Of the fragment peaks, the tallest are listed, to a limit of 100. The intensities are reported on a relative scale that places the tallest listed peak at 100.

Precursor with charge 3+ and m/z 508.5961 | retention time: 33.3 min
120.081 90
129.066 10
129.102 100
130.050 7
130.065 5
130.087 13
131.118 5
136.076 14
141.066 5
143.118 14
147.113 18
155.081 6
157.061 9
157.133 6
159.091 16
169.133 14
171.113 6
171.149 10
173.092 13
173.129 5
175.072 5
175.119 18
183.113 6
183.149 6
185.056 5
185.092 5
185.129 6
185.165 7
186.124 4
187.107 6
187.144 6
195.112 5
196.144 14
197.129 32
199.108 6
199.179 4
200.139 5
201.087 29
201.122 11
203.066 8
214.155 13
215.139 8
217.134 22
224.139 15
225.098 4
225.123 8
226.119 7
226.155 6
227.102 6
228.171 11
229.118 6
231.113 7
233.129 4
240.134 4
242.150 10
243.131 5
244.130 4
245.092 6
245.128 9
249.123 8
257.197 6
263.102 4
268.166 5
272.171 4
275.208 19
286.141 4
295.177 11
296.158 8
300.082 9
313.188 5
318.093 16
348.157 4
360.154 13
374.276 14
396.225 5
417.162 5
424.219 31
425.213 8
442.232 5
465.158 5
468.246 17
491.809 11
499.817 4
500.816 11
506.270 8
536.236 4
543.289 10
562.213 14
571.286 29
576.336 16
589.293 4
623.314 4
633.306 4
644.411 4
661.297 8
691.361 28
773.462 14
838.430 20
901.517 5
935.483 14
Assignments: 147.113 [y1], 275.208 [y2], 374.276 [y3], 576.336 [y5], 691.361 [y6], 838.430 [y7], 935.483 [y8], 468.246 [y8++], 242.150 [b2], 313.188 [b3], 442.232 [b4], 589.293 [b5], 129.102 [y1-H2O], 130.087 [y1-NH3], 257.197 [y2-H2O], 633.306 [y11-NH3++], 224.139 [b2-H2O], 225.123 [b2-NH3], 295.177 [b3-H2O], 296.158 [b3-NH3], 424.219 [b4-H2O], 571.286 [b5-H2O], 214.155 [a2], 300.082 [int DSD-H2O], 318.093 [int DSD], 348.157 [int AEF], 360.154 [int PFD], 417.162 [int DSDV], 465.158 [int FDSD], 562.213 [int PFDSD], 120.081 [imm F]
Shortlist:
1. QLAEFPFDSDVKK (0.99)
Formula: C70H106N16O22
Calculated monoisotopic mass: 1522.7668 Da
Mass error: -0.2 ppm
Explained intensity: 50%
Bond coverage: 10 of 12
Observed mass: 1522.766 Da
Residues whose order the peaks leave open: Q1-L2, S9-D10

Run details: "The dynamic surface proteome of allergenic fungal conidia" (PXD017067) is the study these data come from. Sample details: organism: Alternaria alternata; material: resting conidia. The proteins had been digested by trypsin. MS/MS acquired on Q Exactive.